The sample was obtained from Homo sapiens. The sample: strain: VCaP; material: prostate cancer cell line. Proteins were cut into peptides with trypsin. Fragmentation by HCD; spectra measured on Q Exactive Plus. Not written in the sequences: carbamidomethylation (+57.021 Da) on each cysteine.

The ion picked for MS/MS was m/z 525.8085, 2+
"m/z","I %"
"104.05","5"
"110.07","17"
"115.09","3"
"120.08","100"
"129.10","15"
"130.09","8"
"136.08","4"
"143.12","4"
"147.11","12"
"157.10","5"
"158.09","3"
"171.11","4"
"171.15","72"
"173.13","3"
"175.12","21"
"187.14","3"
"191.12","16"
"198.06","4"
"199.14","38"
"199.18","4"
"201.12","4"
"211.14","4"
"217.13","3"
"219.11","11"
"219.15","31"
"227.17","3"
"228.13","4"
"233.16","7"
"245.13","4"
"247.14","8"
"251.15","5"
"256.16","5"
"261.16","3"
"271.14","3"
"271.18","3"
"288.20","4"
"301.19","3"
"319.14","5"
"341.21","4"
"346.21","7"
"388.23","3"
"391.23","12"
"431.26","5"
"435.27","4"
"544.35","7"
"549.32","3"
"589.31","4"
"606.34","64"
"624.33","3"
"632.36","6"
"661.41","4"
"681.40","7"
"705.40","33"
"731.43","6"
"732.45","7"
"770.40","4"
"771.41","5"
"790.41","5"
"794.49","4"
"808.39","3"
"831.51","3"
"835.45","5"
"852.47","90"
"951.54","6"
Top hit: VVFVGNFLR
Confidence in the match: almost certain
Next best: none close
PTMs: none
Precursor mass error: +0.2 ppm
Backbone bonds with an ion: 8 of 8
Measured neutral mass: 1049.602 Da
Order taken from the database: none
Identified fragments: imm F (120.08) | int VG-CO (129.10) | int VG (157.10) | y1-NH3 (158.09) | a2 (171.15) | y1 (175.12) | b2 (199.14) | int VF-CO (219.15) | int FL-CO (233.16) | int VF (247.14) | int FL (261.16) | int VGN (271.14) | y2-NH3 (271.18) | y2 (288.20) | int GNF (319.14) | b3 (346.21) | y3 (435.27) | y4 (549.32) | y5-NH3 (589.31) | y5 (606.34) | y6 (705.40) | y7-NH3 (835.45) | y7 (852.47) | y8 (951.54)